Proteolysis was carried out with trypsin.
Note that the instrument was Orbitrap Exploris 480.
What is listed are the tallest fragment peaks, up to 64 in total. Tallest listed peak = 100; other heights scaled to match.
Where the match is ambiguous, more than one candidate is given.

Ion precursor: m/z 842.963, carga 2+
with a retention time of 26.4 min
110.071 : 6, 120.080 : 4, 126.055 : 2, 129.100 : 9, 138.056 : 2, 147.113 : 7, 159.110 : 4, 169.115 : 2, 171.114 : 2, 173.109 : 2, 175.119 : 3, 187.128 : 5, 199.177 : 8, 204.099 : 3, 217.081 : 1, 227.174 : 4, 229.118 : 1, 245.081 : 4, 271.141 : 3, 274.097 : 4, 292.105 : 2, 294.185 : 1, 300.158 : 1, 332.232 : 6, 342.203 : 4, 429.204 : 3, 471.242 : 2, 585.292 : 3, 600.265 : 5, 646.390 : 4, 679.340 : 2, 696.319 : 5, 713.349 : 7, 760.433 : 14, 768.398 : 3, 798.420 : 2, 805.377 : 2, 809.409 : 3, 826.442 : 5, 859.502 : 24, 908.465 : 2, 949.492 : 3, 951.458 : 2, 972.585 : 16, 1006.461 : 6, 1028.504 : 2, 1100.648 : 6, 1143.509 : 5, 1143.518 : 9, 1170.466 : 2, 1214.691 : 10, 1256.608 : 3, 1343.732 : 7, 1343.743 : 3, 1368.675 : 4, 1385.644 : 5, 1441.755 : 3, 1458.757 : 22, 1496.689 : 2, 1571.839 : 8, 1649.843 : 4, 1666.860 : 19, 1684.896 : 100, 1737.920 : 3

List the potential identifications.
- ILDENQIVNSNIGKK (very high)

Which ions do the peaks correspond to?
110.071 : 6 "unknown", 120.080 : 4 "unknown", 126.055 : 2 "unknown", 129.100 : 9 "unknown", 138.056 : 2 "unknown", 147.113 : 7 "y1", 159.110 : 4 "unknown", 169.115 : 2 "unknown", 171.114 : 2 "IG internal", 173.109 : 2 "unknown", 175.119 : 3 "unknown", 187.128 : 5 "unknown", 199.177 : 8 "unknown", 204.099 : 3 "unknown", 217.081 : 1 "unknown", 227.174 : 4 "b2", 229.118 : 1 "LD internal", 245.081 : 4 "unknown", 271.141 : 3 "unknown", 274.097 : 4 "unknown", 292.105 : 2 "unknown", 294.185 : 1 "unknown", 300.158 : 1 "unknown", 332.232 : 6 "y3", 342.203 : 4 "b3", 429.204 : 3 "unknown", 471.242 : 2 "b4", 585.292 : 3 "b5", 600.265 : 5 "unknown", 646.390 : 4 "y6", 679.340 : 2 "unknown", 696.319 : 5 "b6-17", 713.349 : 7 "b6", 760.433 : 14 "y7", 768.398 : 3 "unknown", 798.420 : 2 "unknown", 805.377 : 2 "unknown", 809.409 : 3 "b7-17", 826.442 : 5 "b7", 859.502 : 24 "y8", 908.465 : 2 "b8-17", 949.492 : 3 "unknown", 951.458 : 2 "unknown", 972.585 : 16 "y9", 1006.461 : 6 "unknown", 1028.504 : 2 "unknown", 1100.648 : 6 "y10", 1143.509 : 5 "unknown", 1143.518 : 9 "unknown", 1170.466 : 2 "unknown", 1214.691 : 10 "y11", 1256.608 : 3 "unknown", 1343.732 : 7 "y12", 1343.743 : 3 "unknown", 1368.675 : 4 "unknown", 1385.644 : 5 "unknown", 1441.755 : 3 "unknown", 1458.757 : 22 "y13", 1496.689 : 2 "unknown", 1571.839 : 8 "y14", 1649.843 : 4 "unknown", 1666.860 : 19 "unknown", 1684.896 : 100 "unknown", 1737.920 : 3 "unknown"

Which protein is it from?
Lumican (EOD39_10952, A0A444TWM7, Acipenser ruthenus), residues 485 to 499; number of other genes with the same peptide: 1.